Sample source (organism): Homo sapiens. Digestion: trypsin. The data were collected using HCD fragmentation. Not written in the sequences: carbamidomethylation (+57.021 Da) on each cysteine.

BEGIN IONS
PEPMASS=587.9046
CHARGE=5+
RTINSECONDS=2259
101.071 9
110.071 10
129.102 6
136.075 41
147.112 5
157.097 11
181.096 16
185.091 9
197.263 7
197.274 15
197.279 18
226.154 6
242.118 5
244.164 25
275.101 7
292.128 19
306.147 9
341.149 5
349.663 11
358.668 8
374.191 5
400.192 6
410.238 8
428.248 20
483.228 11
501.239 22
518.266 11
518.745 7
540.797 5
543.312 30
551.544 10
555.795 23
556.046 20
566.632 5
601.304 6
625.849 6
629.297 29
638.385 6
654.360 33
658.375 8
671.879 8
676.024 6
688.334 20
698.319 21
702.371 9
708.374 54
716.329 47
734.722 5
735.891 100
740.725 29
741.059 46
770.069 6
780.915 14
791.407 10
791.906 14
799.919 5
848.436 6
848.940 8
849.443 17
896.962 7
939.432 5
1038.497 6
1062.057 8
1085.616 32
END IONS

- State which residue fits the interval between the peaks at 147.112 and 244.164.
  The interval measures 97.052 and matches proline (P), residue mass 97.053.

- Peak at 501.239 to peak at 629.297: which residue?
  A gap of 128.058 fits glutamine (Q), residue mass 128.059.

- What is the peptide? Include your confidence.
  NRETQSPPSLQHSMSAVPGRHPLPSPK
P(correct): 99%

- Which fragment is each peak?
  708.374 y(20)^3, 716.329 b(6), 741.059 y(21)^3 iso1, 1085.616 y(10), 543.312 y(10)^2, 740.725 y(21)^3, 629.297 b(5), 244.164 y(2), 501.239 b(4), 698.319 b(6)-18, 688.334 b(12)^2, 428.248 y(4), 849.443 y(16)^2, 780.915 y(15)^2, 157.097 y(3)-18^2, 483.228 b(4)-18, 349.663 b(6)-18^2, 110.071 H immonium, 306.147 b(5)-18^2, 101.071 Q immonium, 185.091 internal-SP, 1062.057 y(20)^2, 671.879 y(13)^2, 658.375 internal-PGRHPL, 358.668 b(6)^2, 410.238 y(4)-18, 638.385 y(6), 226.154 y(2)-18, 676.024 y(19)^3, 129.102 y(1)-18, 601.304 a(5), 400.192 b(3), 242.118 b(4)-18^2, 566.632 y(16)^3, 147.112 y(1)